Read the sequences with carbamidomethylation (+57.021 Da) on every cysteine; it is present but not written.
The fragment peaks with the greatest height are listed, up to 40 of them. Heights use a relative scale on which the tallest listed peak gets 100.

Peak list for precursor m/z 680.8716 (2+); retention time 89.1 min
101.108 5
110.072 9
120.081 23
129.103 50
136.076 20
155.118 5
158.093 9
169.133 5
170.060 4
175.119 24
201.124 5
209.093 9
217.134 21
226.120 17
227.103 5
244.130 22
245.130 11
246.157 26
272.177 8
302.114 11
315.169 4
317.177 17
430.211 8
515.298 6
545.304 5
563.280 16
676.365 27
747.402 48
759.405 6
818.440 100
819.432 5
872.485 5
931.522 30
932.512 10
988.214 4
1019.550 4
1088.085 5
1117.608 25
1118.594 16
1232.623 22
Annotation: 175.119 [y1], 246.157 [y2], 563.280 [y5], 676.365 [y6], 747.402 [y7], 818.440 [y8], 931.522 [y9], 1117.608 [y10], 1232.623 [y11], 244.130 [b2], 430.211 [b3], 158.093 [y1-17], 226.120 [b2-18], 227.103 [b2-17], 101.108 [a1], 201.124 [internal LS], 302.114 [internal DW]
Sequence: KDWLAALSTEAR, probability 0.90
Theoretical neutral mass: 1359.7147 Da; Mass error: +10.3 ppm; Share of listed intensity explained: 61%; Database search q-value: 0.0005; Precursor neutral mass: 1359.729 Da; Order not shown by the fragments: S8-E10

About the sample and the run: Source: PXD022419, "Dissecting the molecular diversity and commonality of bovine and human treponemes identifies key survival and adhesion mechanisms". Protein cleavage by trypsin. The mass spectrometer was Q Exactive.